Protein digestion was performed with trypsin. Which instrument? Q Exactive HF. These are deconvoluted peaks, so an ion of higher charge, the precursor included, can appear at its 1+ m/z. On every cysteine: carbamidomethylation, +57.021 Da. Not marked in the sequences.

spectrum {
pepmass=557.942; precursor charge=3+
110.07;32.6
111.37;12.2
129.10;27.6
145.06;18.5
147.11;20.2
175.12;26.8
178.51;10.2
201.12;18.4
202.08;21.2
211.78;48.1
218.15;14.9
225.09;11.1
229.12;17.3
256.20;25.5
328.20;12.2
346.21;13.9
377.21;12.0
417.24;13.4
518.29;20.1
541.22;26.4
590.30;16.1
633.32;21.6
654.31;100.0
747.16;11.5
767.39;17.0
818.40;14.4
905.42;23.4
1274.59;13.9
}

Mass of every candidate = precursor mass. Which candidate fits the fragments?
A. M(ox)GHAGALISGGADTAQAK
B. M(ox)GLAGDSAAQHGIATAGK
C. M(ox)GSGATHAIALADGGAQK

Answer: A, M(ox)GHAGALISGGADTAQAK. Matches among the b and y ions: 11 for A, 1 for B and 2 for C.

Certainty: confident, 99%
Peak labels: y1 = 147.11, y2 = 218.15, y3 = 346.21, y4 = 417.24, y5 = 518.29, y6 = 633.32, y9 = 818.40, y10 = 905.42, b6 = 541.22, b7 = 654.31, b8 = 767.39, y1-H2O = 129.10, y2-NH3 = 201.12, y3-H2O = 328.20, b7-CH4SO = 590.30, internal-SG = 145.06, internal-SGG = 202.08, immonium H = 110.07